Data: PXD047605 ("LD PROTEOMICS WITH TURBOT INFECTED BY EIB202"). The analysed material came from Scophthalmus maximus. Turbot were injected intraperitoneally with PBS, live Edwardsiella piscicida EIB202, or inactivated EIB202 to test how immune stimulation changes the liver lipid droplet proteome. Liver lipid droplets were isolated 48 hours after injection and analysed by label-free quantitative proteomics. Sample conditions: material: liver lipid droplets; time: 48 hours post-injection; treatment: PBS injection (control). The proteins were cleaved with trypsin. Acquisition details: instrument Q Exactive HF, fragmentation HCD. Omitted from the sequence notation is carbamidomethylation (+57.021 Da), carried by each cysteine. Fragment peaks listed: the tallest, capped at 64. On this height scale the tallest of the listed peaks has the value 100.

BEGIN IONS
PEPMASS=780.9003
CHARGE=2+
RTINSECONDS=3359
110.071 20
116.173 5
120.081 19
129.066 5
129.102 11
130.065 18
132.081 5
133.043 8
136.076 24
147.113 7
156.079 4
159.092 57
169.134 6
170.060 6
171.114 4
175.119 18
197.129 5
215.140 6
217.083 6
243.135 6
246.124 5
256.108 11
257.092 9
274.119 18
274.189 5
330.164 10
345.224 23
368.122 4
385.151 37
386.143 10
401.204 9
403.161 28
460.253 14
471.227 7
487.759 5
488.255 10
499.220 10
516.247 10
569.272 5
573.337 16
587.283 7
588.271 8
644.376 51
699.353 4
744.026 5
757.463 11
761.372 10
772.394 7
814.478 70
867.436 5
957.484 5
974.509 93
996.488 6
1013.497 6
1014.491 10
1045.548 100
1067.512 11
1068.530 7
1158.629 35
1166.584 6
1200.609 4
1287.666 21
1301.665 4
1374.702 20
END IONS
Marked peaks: y1+ +R at 175.119; y2+ +V at 274.189; y3+ +A at 345.224; y4+ +D at 460.253; y5+ +L at 573.337; y6+ +A at 644.376; y7+ +I at 757.463; y8+ +G at 814.478; y9+ +C at 974.509; y9++ at 487.759; y10+ +A at 1045.548; y11+ +L at 1158.629; y12+ +E at 1287.666; y13+ +S at 1374.702; b2+ +WS at 274.119; b3+ +E at 403.161; b4+ +L at 516.247; b5+ +A at 587.283; y9-NH3+ at 957.484; b2-H2O+ at 256.108; b3-H2O+ at 385.151; b5-H2O+ at 569.272; a2+ at 246.124; precursor-NH3++ at 772.394; int GI at 171.114; int EL-CO at 215.140; int SE at 217.083; int EL at 243.135; int SEL at 330.164; int SELA at 401.204; immonium C(cam) at 133.043; immonium W at 159.092
Suggested sequence: WSELACGIALDAVR
ID confidence: 90%
Alternative assignments: none in contention
Mods: only the fixed ones
Formula: C68H109N19O21S
Bond coverage: 13 of 13
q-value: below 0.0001
Measured neutral mass: 1559.786 Da
Residues the ladder does not order: none